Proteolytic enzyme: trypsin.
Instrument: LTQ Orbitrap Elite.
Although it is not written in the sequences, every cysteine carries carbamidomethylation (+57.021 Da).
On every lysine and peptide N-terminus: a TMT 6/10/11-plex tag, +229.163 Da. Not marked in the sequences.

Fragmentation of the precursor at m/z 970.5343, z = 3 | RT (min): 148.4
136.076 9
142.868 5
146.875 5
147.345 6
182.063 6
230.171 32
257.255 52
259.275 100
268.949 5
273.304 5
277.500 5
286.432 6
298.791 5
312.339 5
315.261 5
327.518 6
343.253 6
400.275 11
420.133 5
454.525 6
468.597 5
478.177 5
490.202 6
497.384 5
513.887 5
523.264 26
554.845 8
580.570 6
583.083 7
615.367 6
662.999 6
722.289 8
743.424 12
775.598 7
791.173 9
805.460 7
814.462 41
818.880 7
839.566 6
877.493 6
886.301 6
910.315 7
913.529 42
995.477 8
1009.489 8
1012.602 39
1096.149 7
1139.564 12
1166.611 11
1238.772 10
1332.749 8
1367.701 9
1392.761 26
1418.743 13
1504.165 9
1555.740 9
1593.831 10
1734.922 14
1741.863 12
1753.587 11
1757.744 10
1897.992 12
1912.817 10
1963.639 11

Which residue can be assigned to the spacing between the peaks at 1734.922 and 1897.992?
The gap is 163.070, which matches tyrosine (Y), residue mass 163.063.

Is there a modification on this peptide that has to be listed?
None to report.

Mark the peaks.
523.264 -> y4+, 1166.611 -> y8+, 1734.922 -> y13+, 1897.992 -> y14+ +Y, 343.253 -> b1+ +L, 400.275 -> b2+ +G, 615.367 -> b4+ +TN, 743.424 -> b5+ +Q, 814.462 -> b6+ +A, 913.529 -> b7+ +V, 1012.602 -> b8+ +V, 1418.743 -> b11+ +YNE, 315.261 -> a1+, 136.076 -> Y immonium, 230.171 -> cleaved tag

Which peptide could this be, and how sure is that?
* LGTNQAVVYNEVLLNKGDAYNR, 99%

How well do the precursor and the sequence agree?
theoretical_mz=970.5344; error=-0.1 ppm.

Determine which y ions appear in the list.
y4, y8, y13 and y14.